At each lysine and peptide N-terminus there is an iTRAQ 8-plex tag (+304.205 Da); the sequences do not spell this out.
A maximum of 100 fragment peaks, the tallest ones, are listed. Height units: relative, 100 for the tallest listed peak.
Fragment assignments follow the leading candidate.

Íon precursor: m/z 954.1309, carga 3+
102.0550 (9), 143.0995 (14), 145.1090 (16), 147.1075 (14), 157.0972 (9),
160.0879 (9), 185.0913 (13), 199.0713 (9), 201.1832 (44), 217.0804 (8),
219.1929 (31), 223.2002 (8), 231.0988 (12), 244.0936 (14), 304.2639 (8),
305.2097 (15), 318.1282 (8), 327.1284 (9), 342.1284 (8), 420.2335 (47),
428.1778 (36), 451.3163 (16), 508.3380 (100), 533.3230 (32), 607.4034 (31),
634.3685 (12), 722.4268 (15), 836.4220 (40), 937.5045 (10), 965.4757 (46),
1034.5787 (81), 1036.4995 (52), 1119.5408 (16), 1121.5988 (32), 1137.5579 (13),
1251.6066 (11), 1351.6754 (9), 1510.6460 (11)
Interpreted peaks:
y1+ +K	451.3163
y2+ +G	508.3380
y3+ +V	607.4034
y4+ +D	722.4268
y7+ +PSQ	1034.5787
y8+ +S	1121.5988
y10+ +TE	1351.6754
b1+ +D	420.2335
b2+ +I	533.3230
b3+ +T	634.3685
b5+ +SD	836.4220
b6+ +E	965.4757
b7+ +A	1036.4995
b8+ +T	1137.5579
b9+ +N	1251.6066
b8-H2O+	1119.5408
int. VG	157.0972
int. SP	185.0913
int. ES-H2O	199.0713
int. ES	217.0804
int. ET	231.0988
int. NE	244.0936
int. TES	318.1282
int. PSQD	428.1778
E immonium	102.0550
cleaved tag	305.2097
What it could be:
1. DITSDEATNEETESPSQDVGK (very high)
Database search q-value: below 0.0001
Species: Acanthochromis polyacanthus
Observed mass: 2859.371 Da

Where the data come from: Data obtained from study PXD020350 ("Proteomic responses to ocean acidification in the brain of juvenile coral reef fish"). Source organism: Acanthochromis polyacanthus. Recorded for this sample: material: whole brain; time: juvenile, 5 weeks old; extract: protein, tryptic peptides, SCX fractionated; mixed channels: control and elevated CO2 (short-term, long-term, inter-generational) for sensitive and tolerant parental phenotypes. Proteins were cut into peptides with trypsin. For these measurements the instrument was Q Exactive HF.